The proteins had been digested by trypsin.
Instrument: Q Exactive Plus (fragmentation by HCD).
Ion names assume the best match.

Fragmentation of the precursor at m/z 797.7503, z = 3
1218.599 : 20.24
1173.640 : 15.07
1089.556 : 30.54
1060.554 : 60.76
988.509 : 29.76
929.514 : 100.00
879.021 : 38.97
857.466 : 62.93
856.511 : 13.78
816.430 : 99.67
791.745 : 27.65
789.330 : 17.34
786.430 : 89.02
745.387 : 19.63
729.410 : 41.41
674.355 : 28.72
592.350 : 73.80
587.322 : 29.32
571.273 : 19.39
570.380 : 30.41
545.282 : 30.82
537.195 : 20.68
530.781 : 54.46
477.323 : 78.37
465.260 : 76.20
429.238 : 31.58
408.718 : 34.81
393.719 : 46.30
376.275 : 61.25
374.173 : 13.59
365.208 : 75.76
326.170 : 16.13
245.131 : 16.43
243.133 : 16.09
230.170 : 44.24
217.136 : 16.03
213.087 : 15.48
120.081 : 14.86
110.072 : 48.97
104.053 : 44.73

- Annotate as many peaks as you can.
  376.275 → y1+ +K(+229.16)
477.323 → y2+ +T
592.350 → y3+ +D
729.410 → y4+ +H
365.208 → y4++
786.430 → y5+ +G
393.719 → y5++
857.466 → y6+ +A
429.238 → y6++
988.509 → y7+ +M
1089.556 → y8+ +T
545.282 → y8++
1218.599 → y9+ +E
674.355 → b4+
745.387 → b5+ +A
816.430 → b6+ +A
929.514 → b7+ +I
1060.554 → b8+ +M
1173.640 → b9+ +L
791.745 → precursor-H2O+++
217.136 → int. IM-CO
243.133 → int. LE
245.131 → int. IM
374.173 → int. MLE
104.053 → immonium M
110.072 → immonium H
230.170 → whole tag

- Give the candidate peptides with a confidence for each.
  (+229.16)-TVEDAAIMLETMAGHDTK(+229.16)
Certainty: 0.99

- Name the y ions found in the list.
  y1, y2, y3, y4, y5, y6, y7, y8 and y9.